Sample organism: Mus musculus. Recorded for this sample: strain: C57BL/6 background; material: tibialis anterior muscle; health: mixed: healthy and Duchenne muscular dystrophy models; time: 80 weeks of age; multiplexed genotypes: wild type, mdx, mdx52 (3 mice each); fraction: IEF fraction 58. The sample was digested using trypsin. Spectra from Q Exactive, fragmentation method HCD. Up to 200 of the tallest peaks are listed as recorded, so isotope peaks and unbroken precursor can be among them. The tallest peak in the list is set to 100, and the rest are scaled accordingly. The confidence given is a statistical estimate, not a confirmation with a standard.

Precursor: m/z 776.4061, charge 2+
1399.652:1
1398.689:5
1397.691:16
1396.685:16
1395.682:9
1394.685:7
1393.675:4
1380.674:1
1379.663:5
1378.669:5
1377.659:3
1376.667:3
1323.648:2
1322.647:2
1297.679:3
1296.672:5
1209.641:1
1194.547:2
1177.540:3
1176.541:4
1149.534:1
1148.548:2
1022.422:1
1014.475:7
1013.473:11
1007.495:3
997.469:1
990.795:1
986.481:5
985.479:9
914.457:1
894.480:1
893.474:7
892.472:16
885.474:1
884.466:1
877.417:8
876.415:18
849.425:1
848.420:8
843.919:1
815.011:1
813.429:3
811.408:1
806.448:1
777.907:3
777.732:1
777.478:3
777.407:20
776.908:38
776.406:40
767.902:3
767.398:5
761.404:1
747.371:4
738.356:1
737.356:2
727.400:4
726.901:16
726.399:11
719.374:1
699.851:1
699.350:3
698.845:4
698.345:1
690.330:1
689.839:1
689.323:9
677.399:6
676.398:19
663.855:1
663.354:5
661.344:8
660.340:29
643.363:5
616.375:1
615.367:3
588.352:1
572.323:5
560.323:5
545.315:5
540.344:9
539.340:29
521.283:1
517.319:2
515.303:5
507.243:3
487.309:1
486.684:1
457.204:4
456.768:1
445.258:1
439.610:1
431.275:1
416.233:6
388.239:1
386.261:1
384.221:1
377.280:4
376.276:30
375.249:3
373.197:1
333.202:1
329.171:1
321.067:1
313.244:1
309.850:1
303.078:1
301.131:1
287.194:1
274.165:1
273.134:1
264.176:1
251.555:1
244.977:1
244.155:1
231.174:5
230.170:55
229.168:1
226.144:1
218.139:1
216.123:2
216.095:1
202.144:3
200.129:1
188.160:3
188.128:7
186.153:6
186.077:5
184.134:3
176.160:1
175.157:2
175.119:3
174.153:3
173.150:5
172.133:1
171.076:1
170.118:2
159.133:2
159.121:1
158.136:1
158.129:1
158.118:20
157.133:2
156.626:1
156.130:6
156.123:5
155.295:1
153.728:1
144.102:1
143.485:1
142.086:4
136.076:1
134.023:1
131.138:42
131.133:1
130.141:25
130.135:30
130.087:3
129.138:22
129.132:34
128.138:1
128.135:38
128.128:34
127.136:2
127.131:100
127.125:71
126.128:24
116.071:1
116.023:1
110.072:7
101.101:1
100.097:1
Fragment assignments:
| m/z | ion |
|---|---|
| 376.276 | y1+ |
| 539.340 | y2+ |
| 676.398 | y3+ |
| 892.472 | y5+ |
| 1007.495 | y6+ |
| 545.315 | b2+ |
| 660.340 | b3+ |
| 747.371 | b4+ |
| 876.415 | b5+ |
| 1013.473 | b6+ |
| 507.243 | b6++ |
| 1176.541 | b7+ |
| 517.319 | a2+ |
| 719.374 | a4+ |
| 848.420 | a5+ |
| 985.479 | a6+ |
| 1148.548 | a7+ |
| 767.398 | precursor-H2O++ |
| 776.406 | precursor++ |
| 110.072 | imm H |
| 136.076 | imm Y |
| 230.170 | whole tag |
| 126.128 | reporter ion |
| 127.125 | reporter ion |
| 127.131 | reporter ion |
| 127.136 | reporter ion |
| 128.128 | reporter ion |
| 128.135 | reporter ion |
| 128.138 | reporter ion |
| 129.132 | reporter ion |
| 129.138 | reporter ion |
| 130.135 | reporter ion |
| 130.141 | reporter ion |
| 131.133 | reporter ion |
| 131.138 | reporter ion |
| 231.174 | whole tag isotope |
| 377.280 | y1+ isotope |
| 540.344 | y2+ isotope |
| 661.344 | b3+ isotope |
| 677.399 | y3+ isotope |
| 767.902 | precursor-H2O++ isotope |
| 776.908 | precursor++ isotope |
| 777.407 | precursor++ 2nd isotope |
| 777.907 | precursor++ 3rd isotope |
| 849.425 | a5+ isotope |
| 877.417 | b5+ isotope |
| 893.474 | y5+ isotope |
| 894.480 | y5+ 2nd isotope |
| 986.481 | a6+ isotope |
| 1014.475 | b6+ isotope |
| 1177.540 | b7+ isotope |
Peptide call: [TMT6plex]-SK[Succinyl]DSEHYK[TMT6plex] (high, 90%)
Modified residues: a TMT 6/10/11-plex tag on the N-terminus, succinylation on K2 and a TMT 6/10/11-plex tag on K8; Calculated monoisotopic mass: 1550.7982 Da; Error: -0.4 ppm; Share of listed intensity explained: 72%; Cleavages seen: 6 of 7; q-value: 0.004; From protein: Calsequestrin-1 (Casq1, O09165); Protein positions: 188-195; Measured neutral mass: 1550.798 Da